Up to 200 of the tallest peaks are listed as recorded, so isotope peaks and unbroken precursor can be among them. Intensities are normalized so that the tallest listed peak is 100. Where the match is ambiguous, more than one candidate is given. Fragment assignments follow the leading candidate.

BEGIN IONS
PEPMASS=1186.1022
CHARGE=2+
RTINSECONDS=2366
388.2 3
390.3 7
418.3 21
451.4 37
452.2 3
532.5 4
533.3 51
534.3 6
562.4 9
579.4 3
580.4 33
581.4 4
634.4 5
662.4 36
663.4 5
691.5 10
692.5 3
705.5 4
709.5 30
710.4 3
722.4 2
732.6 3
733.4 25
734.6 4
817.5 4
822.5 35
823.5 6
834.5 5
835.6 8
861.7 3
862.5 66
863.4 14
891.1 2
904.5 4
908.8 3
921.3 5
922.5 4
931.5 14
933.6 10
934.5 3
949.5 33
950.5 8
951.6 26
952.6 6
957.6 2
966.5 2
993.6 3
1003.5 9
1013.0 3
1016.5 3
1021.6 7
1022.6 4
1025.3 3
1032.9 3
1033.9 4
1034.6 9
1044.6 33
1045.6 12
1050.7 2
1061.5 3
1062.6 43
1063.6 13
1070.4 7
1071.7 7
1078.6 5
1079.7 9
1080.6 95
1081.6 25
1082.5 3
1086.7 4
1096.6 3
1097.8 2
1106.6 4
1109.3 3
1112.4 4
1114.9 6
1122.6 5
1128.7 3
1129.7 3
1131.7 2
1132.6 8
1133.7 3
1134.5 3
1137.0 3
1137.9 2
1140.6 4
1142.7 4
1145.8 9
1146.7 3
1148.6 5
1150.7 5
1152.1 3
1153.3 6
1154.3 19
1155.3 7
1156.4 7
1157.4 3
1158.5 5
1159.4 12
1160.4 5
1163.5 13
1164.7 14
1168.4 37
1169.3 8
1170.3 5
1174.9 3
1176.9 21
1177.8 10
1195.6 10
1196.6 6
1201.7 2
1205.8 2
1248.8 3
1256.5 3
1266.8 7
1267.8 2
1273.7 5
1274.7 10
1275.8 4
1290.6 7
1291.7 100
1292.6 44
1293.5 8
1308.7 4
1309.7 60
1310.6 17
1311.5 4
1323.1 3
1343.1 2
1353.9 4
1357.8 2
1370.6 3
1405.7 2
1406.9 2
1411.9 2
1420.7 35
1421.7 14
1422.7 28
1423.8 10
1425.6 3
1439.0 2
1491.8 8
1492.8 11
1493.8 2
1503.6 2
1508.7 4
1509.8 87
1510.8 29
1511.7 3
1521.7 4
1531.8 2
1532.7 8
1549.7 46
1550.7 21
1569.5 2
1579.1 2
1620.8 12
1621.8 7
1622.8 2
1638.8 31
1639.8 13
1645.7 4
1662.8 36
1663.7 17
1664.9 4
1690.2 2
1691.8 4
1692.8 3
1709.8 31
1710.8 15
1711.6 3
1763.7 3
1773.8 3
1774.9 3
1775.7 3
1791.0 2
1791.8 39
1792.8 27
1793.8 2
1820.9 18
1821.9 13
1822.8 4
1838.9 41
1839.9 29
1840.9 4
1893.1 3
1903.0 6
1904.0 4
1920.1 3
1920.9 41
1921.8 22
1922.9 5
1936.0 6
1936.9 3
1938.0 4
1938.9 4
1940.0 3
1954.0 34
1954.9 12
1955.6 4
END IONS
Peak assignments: 390.3 = a1; 418.3 = b1; 451.4 = y1; 452.2 = y1+i; 533.3 = b2; 534.3 = b2+i; 562.4 = y2-18; 580.4 = y2; 581.4 = y2+i; 634.4 = a3; 662.4 = b3; 663.4 = b3+i; 691.5 = y3-18; 705.5 = a4; 709.5 = y3; 710.4 = y3+i; 733.4 = b4; 734.6 = b4+i; 822.5 = y4; 823.5 = y4+i; 834.5 = a5; 862.5 = b5; 863.4 = b5+i; 931.5 = b6-18; 933.6 = y5-18; 949.5 = b6; 950.5 = b6+i; 951.6 = y5; 952.6 = y5+i; 1034.6 = a7; 1044.6 = b7-18; 1045.6 = b7-18+i; 1062.6 = b7; 1080.6 = y6; 1081.6 = y6+i; 1176.9 = parent-18^2; 1195.6 = y7; 1196.6 = y7+i; 1273.7 = b9-18; 1274.7 = b9-17; 1275.8 = b9-17+i; 1291.7 = b9; 1292.6 = b9+i; 1309.7 = y8; 1310.6 = y8+i; 1405.7 = y9-17; 1420.7 = b10; 1421.7 = b10+i; 1422.7 = y9; 1423.8 = y9+i; 1491.8 = y10-18; 1492.8 = y10-17; 1493.8 = y10-17+i; 1509.8 = y10; 1510.8 = y10+i; 1531.8 = b11-18; 1532.7 = b11-17; 1549.7 = b11; 1550.7 = b11+i; 1620.8 = y11-18; 1638.8 = y11; 1639.8 = y11+i; 1662.8 = b12; 1663.7 = b12+i; 1691.8 = y12-18; 1709.8 = y12; 1710.8 = y12+i; 1791.8 = b13; 1792.8 = b13+i; 1820.9 = y13-18; 1838.9 = y13; 1839.9 = y13+i; 1903.0 = b14-18; 1904.0 = b14-18+i; 1920.9 = b14; 1921.8 = b14+i; 1936.0 = y14-18; 1954.0 = y14; 1954.9 = y14+i
Top candidate: (tmtpro)-IDEAESLNDEELEEK(tmtpro)
Posterior probability: 99%
PTMs: a TMTpro tag on the N-terminus and a TMTpro tag on K15
Elemental formula: C88[13C]14H165N19[15N]4O40
Calculated mass: 2370.1935 Da
Backbone bonds with an ion: 14 of 14
From protein: SWI/SNF-related matrix-associated actin-dependent regulator of chromatin subfamily A member 5 (SMARCA5, O60264)
Location: 820-834
Taxon: Homo sapiens
Residues the ladder does not order: none

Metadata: The origin of the sample is Homo sapiens. Cleavage enzyme: trypsin. Instrument: Orbitrap Fusion Lumos; fragmentation: CID. Fragment tolerance: 0.5 m/z.